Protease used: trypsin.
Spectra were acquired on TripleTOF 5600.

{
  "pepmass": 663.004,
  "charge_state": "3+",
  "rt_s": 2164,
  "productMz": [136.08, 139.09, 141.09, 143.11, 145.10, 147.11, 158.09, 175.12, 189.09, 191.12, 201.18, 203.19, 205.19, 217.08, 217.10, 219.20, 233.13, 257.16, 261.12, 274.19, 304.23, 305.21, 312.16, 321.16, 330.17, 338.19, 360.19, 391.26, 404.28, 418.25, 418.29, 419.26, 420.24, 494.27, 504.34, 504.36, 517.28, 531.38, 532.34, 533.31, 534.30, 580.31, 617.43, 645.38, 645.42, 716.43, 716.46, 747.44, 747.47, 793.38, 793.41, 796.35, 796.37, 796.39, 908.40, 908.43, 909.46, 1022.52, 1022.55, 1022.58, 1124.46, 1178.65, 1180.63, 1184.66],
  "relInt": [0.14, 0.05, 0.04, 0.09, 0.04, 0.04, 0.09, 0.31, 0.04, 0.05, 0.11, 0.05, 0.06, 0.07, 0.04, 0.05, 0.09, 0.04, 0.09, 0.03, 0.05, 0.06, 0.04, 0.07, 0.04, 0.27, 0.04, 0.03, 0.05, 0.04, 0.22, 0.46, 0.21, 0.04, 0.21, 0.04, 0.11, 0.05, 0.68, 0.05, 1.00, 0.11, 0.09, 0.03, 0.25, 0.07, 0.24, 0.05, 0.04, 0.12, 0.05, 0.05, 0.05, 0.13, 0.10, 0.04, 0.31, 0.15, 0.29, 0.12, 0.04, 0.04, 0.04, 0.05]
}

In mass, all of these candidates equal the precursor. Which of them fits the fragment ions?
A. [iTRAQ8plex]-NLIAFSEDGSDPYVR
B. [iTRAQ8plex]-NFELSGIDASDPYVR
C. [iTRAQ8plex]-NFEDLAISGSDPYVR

Option A, [iTRAQ8plex]-NLIAFSEDGSDPYVR.

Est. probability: 99%
Peak annotations: 175.12 [y1] | 534.30 [y4] | 793.38 [y7] | 908.40 [y8] | 419.26 [b1] | 532.34 [b2] | 645.42 [b3] | 716.46 [b4] | 158.09 [y1-NH3] | 257.16 [y2-NH3] | 517.28 [y4-NH3] | 391.26 [a1] | 504.34 [a2] | 617.43 [a3] | 189.09 [internal-SE-CO] | 217.08 [internal-SE] | 233.13 [internal-PY-CO] | 261.12 [internal-PY] | 136.08 [imm(Y)]